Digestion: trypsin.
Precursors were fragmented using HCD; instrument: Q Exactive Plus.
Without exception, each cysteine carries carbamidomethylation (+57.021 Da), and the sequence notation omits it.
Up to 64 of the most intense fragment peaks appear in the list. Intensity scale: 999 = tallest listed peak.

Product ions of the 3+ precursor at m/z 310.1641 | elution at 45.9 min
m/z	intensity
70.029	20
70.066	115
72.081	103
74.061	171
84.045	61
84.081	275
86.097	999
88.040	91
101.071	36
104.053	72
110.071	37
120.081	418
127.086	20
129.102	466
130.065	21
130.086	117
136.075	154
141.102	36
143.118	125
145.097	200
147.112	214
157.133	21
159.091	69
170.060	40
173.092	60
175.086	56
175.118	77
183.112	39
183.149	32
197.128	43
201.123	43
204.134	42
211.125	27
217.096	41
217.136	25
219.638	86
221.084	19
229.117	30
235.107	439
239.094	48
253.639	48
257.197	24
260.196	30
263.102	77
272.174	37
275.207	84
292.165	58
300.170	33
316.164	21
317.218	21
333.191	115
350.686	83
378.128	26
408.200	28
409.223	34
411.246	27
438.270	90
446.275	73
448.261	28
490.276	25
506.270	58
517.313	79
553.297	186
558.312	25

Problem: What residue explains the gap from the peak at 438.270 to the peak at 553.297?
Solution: The observed gap, 115.027, agrees with the residue mass of aspartate (D), 115.027.

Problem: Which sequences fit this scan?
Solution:
  LDFDYKK (99%)

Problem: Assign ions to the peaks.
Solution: y1(2+) at 74.06, imm(K-NH3) at 84.08, imm(L/I) at 86.10, imm(D) at 88.04, imm(F) at 120.08, y1-H2O at 129.10, y1-NH3 at 130.09, imm(Y) at 136.08, y1 at 147.11, a2 at 201.12, y3-NH3(2+) at 211.13, y3(2+) at 219.64, b2 at 229.12, internal DF-CO at 235.11, y2-H2O at 257.20, internal DF at 263.10, y2 at 275.21, internal YK at 292.17, y5(2+) at 350.69, internal DFD at 378.13, y6(2+) at 408.20, y3 at 438.27, y4 at 553.30

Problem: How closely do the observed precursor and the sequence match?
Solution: Since the calculated m/z is 310.1640, the error works out to +0.3 ppm.

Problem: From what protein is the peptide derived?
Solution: Endophilin-A2 (Sh3gl1, Q62419), residues 166 to 172 (other genes whose proteins hold it: 1).